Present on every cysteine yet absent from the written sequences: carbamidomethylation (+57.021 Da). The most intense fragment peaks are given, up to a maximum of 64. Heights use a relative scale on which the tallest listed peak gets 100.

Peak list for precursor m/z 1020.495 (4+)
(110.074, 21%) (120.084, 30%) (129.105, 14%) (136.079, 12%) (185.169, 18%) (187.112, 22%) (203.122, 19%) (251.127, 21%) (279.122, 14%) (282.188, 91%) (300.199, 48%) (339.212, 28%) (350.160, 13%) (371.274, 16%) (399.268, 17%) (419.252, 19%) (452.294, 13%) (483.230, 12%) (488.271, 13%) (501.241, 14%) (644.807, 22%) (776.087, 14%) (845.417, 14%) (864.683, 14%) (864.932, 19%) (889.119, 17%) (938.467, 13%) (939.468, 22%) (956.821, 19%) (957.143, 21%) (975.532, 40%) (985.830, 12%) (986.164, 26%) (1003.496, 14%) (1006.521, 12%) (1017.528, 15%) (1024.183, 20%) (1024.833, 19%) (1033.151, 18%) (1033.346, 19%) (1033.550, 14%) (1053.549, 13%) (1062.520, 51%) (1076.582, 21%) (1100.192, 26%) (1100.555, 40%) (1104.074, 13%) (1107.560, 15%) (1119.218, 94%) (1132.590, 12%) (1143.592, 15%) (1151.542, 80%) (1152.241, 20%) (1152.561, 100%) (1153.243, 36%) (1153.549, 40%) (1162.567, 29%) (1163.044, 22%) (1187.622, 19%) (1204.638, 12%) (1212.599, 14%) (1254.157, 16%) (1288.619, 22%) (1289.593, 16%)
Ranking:
* (carb)-GPKVSIVGLDDSGFLQVHQEGGEVVTVHPDGNSFDMLR - 0.45
* something else - 0.55
Measured neutral mass: 4077.951 Da
Peak annotations:
immonium H	110.074
immonium F	120.084
b18-NH3++	938.467
y30+++	1100.192
b21++	1104.074
b11-NH3	1107.560
b22++	1132.590
y21-H2O++	1153.549

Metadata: Biological source: Homo sapiens. Fragmentation technique: HCD.